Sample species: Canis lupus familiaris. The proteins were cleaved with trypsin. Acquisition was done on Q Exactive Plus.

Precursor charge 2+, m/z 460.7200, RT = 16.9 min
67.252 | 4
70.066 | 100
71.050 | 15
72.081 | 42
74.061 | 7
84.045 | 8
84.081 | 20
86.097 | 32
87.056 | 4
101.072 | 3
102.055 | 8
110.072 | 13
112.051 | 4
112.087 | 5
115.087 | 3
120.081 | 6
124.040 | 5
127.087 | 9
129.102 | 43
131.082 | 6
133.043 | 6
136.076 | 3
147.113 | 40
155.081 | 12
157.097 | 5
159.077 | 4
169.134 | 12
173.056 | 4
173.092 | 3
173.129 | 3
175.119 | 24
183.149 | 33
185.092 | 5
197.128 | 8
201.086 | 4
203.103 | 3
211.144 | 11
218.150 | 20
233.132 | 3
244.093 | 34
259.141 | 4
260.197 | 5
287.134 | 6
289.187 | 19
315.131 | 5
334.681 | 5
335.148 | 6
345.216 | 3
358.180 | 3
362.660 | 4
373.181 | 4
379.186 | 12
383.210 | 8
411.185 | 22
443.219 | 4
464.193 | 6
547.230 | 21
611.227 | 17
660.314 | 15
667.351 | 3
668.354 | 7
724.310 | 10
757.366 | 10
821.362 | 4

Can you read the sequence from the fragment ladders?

The neutral mass calculated from the precursor m/z 460.7200 and charge 2+ is 919.425 Da.

The y series goes from the C-terminus, and its starting value is water plus a proton (19.018):
y1 175.119: +156.101 = R
y2 335.148: +160.029 = C(+57.02)
y3 464.193: +129.045 = E
y4 611.227: +147.034 = M(+15.99)
y5 724.310: +113.083 = L/I
y6 821.362: +97.052 = P
Remainder from the last y ion to MH+: 99.07 = V

VPIM(ox)EC(cam)R, calculated mass 919.426 Da, is the peptide that was matched. The steps do not tell L from I, so the letters chosen there are not shown by the ladders.

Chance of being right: 0.99
Peak labels: immonium P 70.07; immonium V 72.08; immonium E-18 84.05; immonium L/I 86.10; immonium E 102.06; immonium R-17 112.09; immonium C(cam) 133.04; a2 169.13; y1 175.12; b2 197.13; y2 335.15; internal PIM(ox) 358.18; y5^2+ 362.66; y6-64^2+ 379.19; y6^2+ 411.19; y3 464.19; y4-64 547.23; y4 611.23; y5-64 660.31; y5 724.31; y6-64 757.37; y6 821.36